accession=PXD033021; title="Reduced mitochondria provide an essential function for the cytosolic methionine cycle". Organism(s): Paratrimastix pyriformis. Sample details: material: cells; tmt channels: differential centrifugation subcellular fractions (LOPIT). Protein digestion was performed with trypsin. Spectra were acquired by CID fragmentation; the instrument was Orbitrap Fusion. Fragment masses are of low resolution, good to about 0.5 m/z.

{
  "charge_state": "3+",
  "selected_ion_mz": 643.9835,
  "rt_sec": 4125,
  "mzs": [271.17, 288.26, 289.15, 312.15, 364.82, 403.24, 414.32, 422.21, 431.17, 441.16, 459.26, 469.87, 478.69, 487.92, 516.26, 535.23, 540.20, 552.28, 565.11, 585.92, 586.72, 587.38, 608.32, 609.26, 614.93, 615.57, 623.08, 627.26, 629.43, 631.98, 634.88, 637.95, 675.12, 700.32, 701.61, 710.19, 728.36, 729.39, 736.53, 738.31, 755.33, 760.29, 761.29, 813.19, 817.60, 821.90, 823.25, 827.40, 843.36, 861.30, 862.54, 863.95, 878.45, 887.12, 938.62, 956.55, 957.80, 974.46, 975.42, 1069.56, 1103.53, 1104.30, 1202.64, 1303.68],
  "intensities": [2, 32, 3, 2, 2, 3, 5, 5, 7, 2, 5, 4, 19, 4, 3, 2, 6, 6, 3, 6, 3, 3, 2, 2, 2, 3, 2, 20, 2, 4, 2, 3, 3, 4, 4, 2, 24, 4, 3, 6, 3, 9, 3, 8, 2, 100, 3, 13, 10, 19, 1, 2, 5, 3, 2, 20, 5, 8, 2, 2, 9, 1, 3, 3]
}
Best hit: [TMT6plex]-NDGEDTIEVTSHDLR, probability 0.99
Mods: a TMT 6/10/11-plex tag on the N-terminus | Molecular formula: C76[13C]4H129N22[15N]O32 | Calculated monoisotopic mass: 1928.9279 Da | Intensity explained: 79% | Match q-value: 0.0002 | From protein: DNA-directed RNA polymerase II subunit rpb3 (PAPYR_1158, A0ABQ8UV80) | Protein positions: 89-103 | Protein's organism: Paratrimastix pyriformis | Measured neutral mass: 1928.929 Da | Residues the ladder does not order: N1-D2, E4-D5
What each peak is:
821.90 b13++
288.26 y2+
728.36 y6+
956.55 y8+
627.26 y5+ or b4-H2O+
861.30 b6+
478.69 y8++ or b7-H2O++
827.40 y7+
843.36 b6-H2O+
760.29 b5+
1103.53 b8+
813.19 b13-H2O++ or b13-NH3++
974.46 b7+
540.20 y4+
585.92 y10++
552.28 b8++
878.45 b14++
414.32 y7++
459.26 b2+
729.39 y6+ isotope
487.92 b7++
403.24 y3+
1303.68 b10+
1202.64 b9+
516.26 b3+
736.53 y13++
761.29 b5+ isotope
755.33 b12-H2O++
609.26 y5-H2O+
364.82 y6++
975.42 b7+ isotope
1069.56 y9+